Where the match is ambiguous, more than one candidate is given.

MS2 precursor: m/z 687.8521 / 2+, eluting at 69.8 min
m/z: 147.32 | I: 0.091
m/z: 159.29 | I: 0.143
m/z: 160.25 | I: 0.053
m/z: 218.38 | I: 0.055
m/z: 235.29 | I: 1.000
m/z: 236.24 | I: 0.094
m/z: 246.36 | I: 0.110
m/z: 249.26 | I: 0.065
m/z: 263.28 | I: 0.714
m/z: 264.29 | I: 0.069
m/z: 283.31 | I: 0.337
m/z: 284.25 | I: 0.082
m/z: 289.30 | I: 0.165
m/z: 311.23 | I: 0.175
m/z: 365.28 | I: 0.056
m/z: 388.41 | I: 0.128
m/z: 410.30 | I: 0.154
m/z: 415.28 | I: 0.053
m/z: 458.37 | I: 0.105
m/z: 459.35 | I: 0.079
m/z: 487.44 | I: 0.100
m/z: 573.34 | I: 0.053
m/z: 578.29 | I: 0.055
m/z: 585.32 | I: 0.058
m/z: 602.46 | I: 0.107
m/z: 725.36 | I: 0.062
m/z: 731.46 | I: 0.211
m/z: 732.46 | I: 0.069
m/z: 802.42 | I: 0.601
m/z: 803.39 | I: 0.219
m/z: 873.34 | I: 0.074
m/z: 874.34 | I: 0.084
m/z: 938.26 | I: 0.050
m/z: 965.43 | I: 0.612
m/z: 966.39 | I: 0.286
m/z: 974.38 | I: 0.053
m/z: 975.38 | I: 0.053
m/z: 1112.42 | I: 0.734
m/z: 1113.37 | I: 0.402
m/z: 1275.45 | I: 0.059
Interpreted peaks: {"147.32": "y1 +K", "218.38": "y2 +A", "289.30": "y3 +A", "388.41": "y4 +V", "487.44": "y5 +V", "602.46": "y6 +D", "731.46": "y7 +E", "802.42": "y8 +A", "965.43": "y9 +Y", "263.28": "b2 +VY", "410.30": "b3 +F", "573.34": "b4 +Y", "585.32": "y6-NH3", "235.29": "a2", "732.46": "y7 iso1", "803.39": "y8 iso1", "966.39": "y9 iso1"}
Best candidate: VYFYAEDVVAAK (confidence 0.99)
Modified residues: none
Formula: C66H95N13O19
Monoisotopic mass: 1373.6867 Da
Precursor mass error: +2.1 ppm
Intensity explained: 60%
Backbone bonds with an ion: 10 of 11
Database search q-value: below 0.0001
Species: Filifactor alocis
Order taken from the database: V1-Y2

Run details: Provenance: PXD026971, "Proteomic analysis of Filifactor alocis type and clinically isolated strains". The sample comes from Filifactor alocis. Experimental condition: material: cells; medium: fastidious anaerobe agar; time: 3 days; extract: tryptic digest (PreOmics iST). Protease used: trypsin. Tandem mass spectra were obtained on Orbitrap Fusion by means of HCD fragmentation. Fragment m/z values are accurate only to about 0.5.